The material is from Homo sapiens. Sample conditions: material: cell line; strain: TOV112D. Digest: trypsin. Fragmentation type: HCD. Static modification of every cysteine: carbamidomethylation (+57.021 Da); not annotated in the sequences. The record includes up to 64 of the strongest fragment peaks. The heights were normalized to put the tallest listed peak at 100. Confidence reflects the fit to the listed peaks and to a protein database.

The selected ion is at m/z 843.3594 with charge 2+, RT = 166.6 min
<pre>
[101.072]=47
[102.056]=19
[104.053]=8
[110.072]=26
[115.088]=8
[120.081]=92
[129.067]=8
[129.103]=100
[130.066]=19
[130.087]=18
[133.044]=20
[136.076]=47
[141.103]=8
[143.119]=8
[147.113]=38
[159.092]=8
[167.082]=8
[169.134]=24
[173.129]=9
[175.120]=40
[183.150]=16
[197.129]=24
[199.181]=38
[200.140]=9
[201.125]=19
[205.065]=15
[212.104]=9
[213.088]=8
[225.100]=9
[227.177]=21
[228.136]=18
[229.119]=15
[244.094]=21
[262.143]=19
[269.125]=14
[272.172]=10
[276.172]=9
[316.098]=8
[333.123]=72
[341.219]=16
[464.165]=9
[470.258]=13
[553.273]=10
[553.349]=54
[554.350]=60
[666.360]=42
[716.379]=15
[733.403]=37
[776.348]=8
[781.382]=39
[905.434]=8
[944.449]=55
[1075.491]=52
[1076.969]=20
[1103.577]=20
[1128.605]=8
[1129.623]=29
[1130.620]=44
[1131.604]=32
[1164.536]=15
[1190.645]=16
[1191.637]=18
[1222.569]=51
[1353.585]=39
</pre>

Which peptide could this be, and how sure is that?
M[+15.9949]GQMFMYDLYQSR [near certain]

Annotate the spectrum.
Imm-Q = 101.072; Imm-M = 104.053; Imm-F = 120.081; Imm-Y = 136.076; y1 = 175.120; b2 = 205.065; b3-CH4SO = 269.125; b3-NH3 = 316.098; b3 = 333.123; b4 = 464.165; y4 = 553.273; y5 = 666.360; y6 = 781.382; y7 = 944.449; y8 = 1075.491; y9 = 1222.569; y10 = 1353.585

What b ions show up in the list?
b2, b3 and b4.

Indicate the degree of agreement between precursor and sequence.
With a calculated m/z of 843.3597, the error comes to -0.3 ppm.